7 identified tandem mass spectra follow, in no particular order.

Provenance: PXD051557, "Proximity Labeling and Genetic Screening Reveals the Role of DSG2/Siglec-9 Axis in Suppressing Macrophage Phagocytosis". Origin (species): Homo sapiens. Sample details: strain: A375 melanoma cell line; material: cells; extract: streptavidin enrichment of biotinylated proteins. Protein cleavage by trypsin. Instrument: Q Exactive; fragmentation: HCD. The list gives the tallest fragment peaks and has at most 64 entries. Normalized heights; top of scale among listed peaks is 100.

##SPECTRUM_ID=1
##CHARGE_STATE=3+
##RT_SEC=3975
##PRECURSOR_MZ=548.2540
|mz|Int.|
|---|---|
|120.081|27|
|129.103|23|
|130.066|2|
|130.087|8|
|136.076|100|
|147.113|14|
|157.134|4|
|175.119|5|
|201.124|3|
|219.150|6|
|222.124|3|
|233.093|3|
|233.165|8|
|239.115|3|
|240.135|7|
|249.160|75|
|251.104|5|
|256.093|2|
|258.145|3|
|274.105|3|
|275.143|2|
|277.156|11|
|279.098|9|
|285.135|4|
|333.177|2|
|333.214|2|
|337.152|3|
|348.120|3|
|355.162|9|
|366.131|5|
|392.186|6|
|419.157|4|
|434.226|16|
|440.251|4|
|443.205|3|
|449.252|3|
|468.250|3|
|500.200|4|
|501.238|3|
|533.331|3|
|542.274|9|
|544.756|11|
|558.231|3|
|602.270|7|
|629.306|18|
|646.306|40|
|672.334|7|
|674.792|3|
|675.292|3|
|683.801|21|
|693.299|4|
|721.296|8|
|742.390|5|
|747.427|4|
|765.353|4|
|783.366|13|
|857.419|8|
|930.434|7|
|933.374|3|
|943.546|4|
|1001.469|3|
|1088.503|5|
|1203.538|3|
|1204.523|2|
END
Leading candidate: YIYDSAFHPDTGEK (prob. 0.99)
Peak labels:
m/z 120.081: imm(F)
m/z 129.103: y1-H2O
m/z 130.087: y1-NH3
m/z 136.076: imm(Y)
m/z 147.113: y1
m/z 249.160: a2
m/z 251.104: internal YD-CO
m/z 256.093: internal DSA-H2O
m/z 258.145: y2-H2O
m/z 274.105: internal DSA
m/z 277.156: b2
m/z 279.098: internal YD
m/z 285.135: internal FH
m/z 333.177: y3
m/z 348.120: internal YDS-H2O
m/z 366.131: internal YDS
m/z 392.186: y7++
m/z 434.226: y4
m/z 443.205: internal SAFH
m/z 500.200: internal PDTGE
m/z 501.238: y9++
m/z 544.756: y10++
m/z 602.270: y11++
m/z 646.306: y6
m/z 674.792: y12-H2O++
m/z 675.292: b12-H2O++
m/z 683.801: y12++
m/z 765.353: y7-H2O
m/z 783.366: y7
m/z 930.434: y8
m/z 1001.469: y9
m/z 1088.503: y10
m/z 1203.538: y11

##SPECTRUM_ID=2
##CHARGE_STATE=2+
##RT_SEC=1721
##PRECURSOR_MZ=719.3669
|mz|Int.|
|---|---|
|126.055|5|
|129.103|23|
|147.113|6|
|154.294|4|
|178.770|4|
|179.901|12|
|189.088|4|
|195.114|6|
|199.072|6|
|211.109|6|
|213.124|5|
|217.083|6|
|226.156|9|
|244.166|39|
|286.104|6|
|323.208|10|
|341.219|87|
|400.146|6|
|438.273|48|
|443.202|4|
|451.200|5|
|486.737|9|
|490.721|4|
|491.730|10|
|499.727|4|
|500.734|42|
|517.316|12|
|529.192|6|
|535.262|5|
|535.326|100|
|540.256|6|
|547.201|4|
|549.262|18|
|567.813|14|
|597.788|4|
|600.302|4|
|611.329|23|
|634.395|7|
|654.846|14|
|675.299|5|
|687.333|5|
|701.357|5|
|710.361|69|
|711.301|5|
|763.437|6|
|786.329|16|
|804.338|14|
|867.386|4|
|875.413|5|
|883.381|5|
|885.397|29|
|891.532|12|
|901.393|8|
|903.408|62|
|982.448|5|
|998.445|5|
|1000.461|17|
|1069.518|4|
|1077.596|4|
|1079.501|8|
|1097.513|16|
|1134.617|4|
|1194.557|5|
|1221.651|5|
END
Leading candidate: ESSGGEKEVPPPPK (prob. 0.99)
Peak labels:
m/z 129.103: y1-H2O
m/z 147.113: y1
m/z 189.088: a2
m/z 195.114: internal PP
m/z 199.072: b2-H2O
m/z 217.083: b2
m/z 226.156: y2-H2O
m/z 244.166: y2
m/z 286.104: b3-H2O
m/z 323.208: y3-H2O
m/z 341.219: y3
m/z 400.146: b5-H2O
m/z 438.273: y4
m/z 443.202: b9-H2O++
m/z 491.730: b10-H2O++
m/z 500.734: b10++
m/z 529.192: b6-H2O
m/z 535.326: y5
m/z 540.256: b11-H2O++
m/z 547.201: b6
m/z 549.262: b11++
m/z 567.813: y11++
m/z 597.788: b12++
m/z 611.329: y12++
m/z 634.395: y6
m/z 654.846: y13++
m/z 675.299: b7
m/z 710.361: p-H2O++
m/z 763.437: y7
m/z 786.329: b8-H2O
m/z 804.338: b8
m/z 875.413: a9
m/z 885.397: b9-H2O
m/z 891.532: y8
m/z 903.408: b9
m/z 982.448: b10-H2O
m/z 1000.461: b10
m/z 1069.518: a11
m/z 1077.596: y10
m/z 1079.501: b11-H2O
m/z 1097.513: b11
m/z 1134.617: y11
m/z 1194.557: b12
m/z 1221.651: y12

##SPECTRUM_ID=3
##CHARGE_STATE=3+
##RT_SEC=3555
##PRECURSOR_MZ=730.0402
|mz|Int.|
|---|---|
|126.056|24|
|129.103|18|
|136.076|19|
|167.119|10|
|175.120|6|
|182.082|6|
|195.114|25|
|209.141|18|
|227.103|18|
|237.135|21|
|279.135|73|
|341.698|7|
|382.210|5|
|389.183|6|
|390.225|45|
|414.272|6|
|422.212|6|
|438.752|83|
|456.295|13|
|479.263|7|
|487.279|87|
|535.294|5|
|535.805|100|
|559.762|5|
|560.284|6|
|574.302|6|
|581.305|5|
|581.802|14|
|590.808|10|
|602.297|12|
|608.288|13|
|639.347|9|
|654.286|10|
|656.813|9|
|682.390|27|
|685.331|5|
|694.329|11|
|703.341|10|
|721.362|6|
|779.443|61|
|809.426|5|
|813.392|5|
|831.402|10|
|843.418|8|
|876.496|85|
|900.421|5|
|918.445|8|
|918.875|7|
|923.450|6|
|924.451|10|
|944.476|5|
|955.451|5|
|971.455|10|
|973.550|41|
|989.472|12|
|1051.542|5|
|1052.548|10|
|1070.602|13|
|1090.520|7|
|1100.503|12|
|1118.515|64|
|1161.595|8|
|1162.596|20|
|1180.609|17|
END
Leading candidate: YSTLHTQSAEPPPPPEPARI (prob. 0.99)
Peak labels:
m/z 136.076: imm(Y)
m/z 167.119: internal PP-CO
m/z 195.114: internal PP
m/z 227.103: internal EP
m/z 341.698: y6++
m/z 390.225: y7++
m/z 438.752: y8++
m/z 456.295: y4
m/z 487.279: y9++
m/z 535.805: y10++
m/z 559.762: b10++
m/z 574.302: a5
m/z 602.297: b5
m/z 608.288: b11++
m/z 656.813: b12++
m/z 682.390: y6
m/z 685.331: b6-H2O
m/z 703.341: b6
m/z 779.443: y7
m/z 813.392: b7-H2O
m/z 831.402: b7
m/z 876.496: y8
m/z 900.421: b8-H2O
m/z 971.455: b9-H2O
m/z 973.550: y9
m/z 989.472: b9
m/z 1070.602: y10
m/z 1090.520: a10
m/z 1100.503: b10-H2O
m/z 1118.515: b10

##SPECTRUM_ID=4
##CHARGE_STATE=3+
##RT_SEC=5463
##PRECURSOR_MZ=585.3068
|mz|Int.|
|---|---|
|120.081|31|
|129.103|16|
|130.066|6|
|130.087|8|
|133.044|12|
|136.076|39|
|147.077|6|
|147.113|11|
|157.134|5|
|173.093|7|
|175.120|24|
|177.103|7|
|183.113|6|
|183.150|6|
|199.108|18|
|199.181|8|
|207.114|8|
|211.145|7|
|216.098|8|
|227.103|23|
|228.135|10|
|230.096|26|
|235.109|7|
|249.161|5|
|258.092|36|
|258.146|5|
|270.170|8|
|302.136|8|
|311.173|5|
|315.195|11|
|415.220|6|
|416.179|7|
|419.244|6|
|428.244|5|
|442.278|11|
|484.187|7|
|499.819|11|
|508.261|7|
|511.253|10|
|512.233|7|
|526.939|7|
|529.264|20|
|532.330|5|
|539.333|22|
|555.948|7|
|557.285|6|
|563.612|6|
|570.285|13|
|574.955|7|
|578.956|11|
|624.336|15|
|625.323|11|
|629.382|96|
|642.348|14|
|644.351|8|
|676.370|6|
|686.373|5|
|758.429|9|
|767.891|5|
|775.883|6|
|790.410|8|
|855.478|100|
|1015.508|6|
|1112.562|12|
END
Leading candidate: LNTAEIPC[+57.0215]PEPIMLR (prob. 0.99)
Peak labels:
m/z 133.044: imm(C(cam))
m/z 173.093: internal TA
m/z 175.120: y1
m/z 183.150: internal IP-CO
m/z 199.108: internal PE-CO
m/z 211.145: internal IP
m/z 216.098: internal NT
m/z 227.103: internal PE
m/z 228.135: b2
m/z 230.096: internal PC[+57.0215]-CO
m/z 258.092: internal PC[+57.0215]
m/z 302.136: internal TAE
m/z 311.173: b3-H2O
m/z 315.195: y5++
m/z 415.220: internal TAEI
m/z 416.179: internal NTAE
m/z 419.244: y3
m/z 428.244: y7++
m/z 484.187: internal PC[+57.0215]PE
m/z 508.261: y8++
m/z 511.253: b5-H2O
m/z 512.233: b5-NH3
m/z 529.264: b5
m/z 532.330: y4
m/z 624.336: b6-H2O
m/z 625.323: b6-NH3
m/z 629.382: y5
m/z 642.348: b6
m/z 758.429: y6
m/z 855.478: y7
m/z 1015.508: y8
m/z 1112.562: y9

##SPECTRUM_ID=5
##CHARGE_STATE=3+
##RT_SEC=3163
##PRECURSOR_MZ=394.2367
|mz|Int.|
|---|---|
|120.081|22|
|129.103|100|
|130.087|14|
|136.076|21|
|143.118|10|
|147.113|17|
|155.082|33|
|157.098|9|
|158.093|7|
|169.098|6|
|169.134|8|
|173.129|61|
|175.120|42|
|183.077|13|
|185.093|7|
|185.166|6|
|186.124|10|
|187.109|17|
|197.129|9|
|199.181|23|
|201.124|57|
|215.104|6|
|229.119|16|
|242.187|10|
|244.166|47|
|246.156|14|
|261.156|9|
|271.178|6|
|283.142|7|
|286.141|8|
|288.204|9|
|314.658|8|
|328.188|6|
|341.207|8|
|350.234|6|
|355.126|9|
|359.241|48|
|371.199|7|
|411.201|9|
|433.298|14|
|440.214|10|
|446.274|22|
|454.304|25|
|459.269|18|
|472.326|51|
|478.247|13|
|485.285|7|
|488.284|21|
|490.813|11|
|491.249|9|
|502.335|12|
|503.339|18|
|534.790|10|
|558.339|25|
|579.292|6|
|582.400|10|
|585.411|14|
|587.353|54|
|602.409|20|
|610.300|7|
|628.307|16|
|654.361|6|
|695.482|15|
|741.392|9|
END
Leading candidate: EADGILKPLPK (prob. 0.99)
Peak labels:
m/z 129.103: y1-H2O
m/z 130.087: y1-NH3
m/z 147.113: y1
m/z 183.077: b2-H2O
m/z 244.166: y2
m/z 355.126: b4-H2O
m/z 433.298: y8++
m/z 454.304: y4
m/z 490.813: y9++
m/z 582.400: y5
m/z 695.482: y6

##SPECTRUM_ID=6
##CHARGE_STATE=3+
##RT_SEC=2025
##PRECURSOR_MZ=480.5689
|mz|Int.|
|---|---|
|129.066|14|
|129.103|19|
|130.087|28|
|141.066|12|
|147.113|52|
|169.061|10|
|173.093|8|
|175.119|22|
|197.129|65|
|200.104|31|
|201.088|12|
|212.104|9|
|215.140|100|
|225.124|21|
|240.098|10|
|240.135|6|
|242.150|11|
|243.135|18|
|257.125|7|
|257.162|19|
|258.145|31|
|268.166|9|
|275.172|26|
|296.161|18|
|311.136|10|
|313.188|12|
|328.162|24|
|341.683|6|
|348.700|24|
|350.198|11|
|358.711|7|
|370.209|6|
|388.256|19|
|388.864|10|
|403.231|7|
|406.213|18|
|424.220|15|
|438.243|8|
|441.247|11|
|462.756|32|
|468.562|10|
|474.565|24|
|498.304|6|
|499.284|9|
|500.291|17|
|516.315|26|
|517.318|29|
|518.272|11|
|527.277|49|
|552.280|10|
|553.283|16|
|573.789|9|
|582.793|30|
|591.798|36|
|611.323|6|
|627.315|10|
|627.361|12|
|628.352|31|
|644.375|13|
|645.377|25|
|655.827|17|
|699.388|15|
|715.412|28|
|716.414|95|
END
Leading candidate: EGAEEIDRHVER (prob. 0.99)
Peak labels:
m/z 169.061: b2-H2O
m/z 175.119: y1
m/z 240.098: b3-H2O
m/z 348.700: y5++
m/z 403.231: y3
m/z 406.213: y6++
m/z 462.756: y7++
m/z 474.565: p-H2O+++
m/z 518.272: y8-H2O++
m/z 527.277: y8++
m/z 582.793: y9-H2O++
m/z 591.798: y9++
m/z 627.315: y10++
m/z 655.827: y11++

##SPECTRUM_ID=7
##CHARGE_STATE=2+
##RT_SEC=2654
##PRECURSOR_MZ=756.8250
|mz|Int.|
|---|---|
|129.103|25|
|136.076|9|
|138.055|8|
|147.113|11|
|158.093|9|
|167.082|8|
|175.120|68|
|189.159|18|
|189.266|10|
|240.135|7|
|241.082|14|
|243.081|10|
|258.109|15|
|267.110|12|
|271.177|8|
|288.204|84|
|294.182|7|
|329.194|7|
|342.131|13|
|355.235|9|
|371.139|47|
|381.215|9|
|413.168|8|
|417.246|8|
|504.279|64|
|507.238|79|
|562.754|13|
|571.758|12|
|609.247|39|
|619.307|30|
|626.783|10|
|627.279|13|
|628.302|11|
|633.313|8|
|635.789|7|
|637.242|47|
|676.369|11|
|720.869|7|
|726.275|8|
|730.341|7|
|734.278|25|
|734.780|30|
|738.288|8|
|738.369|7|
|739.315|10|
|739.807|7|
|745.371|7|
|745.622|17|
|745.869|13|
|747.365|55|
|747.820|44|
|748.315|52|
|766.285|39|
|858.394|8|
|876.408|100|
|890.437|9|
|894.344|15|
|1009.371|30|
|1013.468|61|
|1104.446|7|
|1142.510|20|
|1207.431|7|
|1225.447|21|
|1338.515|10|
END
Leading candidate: [-17.0265]-QMQEHEQDSELR (prob. 0.99)
Peak labels:
m/z 158.093: y1-NH3
m/z 175.120: y1
m/z 243.081: b2
m/z 258.109: internal QE
m/z 267.110: internal EH
m/z 271.177: y2-NH3
m/z 288.204: y2
m/z 371.139: b3
m/z 417.246: y3
m/z 504.279: y4
m/z 507.238: y8++
m/z 562.754: y9-H2O++
m/z 571.758: y9++
m/z 609.247: a5
m/z 619.307: y5
m/z 626.783: y10-H2O++
m/z 627.279: y10-NH3++
m/z 635.789: y10++
m/z 637.242: b5
m/z 730.341: y6-NH3
m/z 738.288: a6
m/z 747.365: y6
m/z 747.820: p-H2O++
m/z 748.315: p-NH3++
m/z 766.285: b6
m/z 858.394: y7-H2O
m/z 876.408: y7
m/z 894.344: b7
m/z 1009.371: b8
m/z 1013.468: y8
m/z 1142.510: y9
m/z 1207.431: b10-H2O
m/z 1225.447: b10